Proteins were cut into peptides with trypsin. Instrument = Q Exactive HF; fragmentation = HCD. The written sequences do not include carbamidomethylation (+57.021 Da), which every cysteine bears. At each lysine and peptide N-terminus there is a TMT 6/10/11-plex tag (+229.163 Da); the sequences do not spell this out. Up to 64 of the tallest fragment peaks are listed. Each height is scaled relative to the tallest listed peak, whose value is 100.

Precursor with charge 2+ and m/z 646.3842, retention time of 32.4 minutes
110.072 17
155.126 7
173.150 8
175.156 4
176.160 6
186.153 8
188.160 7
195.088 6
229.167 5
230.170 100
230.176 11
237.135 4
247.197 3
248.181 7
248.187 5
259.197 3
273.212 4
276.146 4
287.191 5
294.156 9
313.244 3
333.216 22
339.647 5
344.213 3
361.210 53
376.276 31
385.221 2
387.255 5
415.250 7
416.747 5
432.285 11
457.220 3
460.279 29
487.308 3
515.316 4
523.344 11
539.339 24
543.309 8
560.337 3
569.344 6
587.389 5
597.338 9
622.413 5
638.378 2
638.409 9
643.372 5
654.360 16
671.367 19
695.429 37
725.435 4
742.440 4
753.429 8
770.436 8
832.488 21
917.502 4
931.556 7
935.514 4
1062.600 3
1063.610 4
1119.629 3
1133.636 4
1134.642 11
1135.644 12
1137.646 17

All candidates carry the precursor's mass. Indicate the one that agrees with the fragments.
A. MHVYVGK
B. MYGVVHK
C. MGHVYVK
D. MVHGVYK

Pick D, MVHGVYK. b and y ion matches: 5 for A, 3 for B, 5 for C and 12 for D.

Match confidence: near certain, 99%
Fragment assignments: {"imm. H": 110.072, "HG internal": 195.088, "intact tag": 230.170, "VH internal": 237.135, "VHG internal": 294.156, "a1": 333.216, "b1": 361.210, "y1": 376.276, "y5(2+)": 416.747, "a2": 432.285, "HGVY internal": 457.220, "b2": 460.279, "y2": 539.339, "a3": 569.344, "b3": 597.338, "y3": 638.409, "b4": 654.360, "y4": 695.429, "a5": 725.435, "b5": 753.429, "y5": 832.488, "y6": 931.556}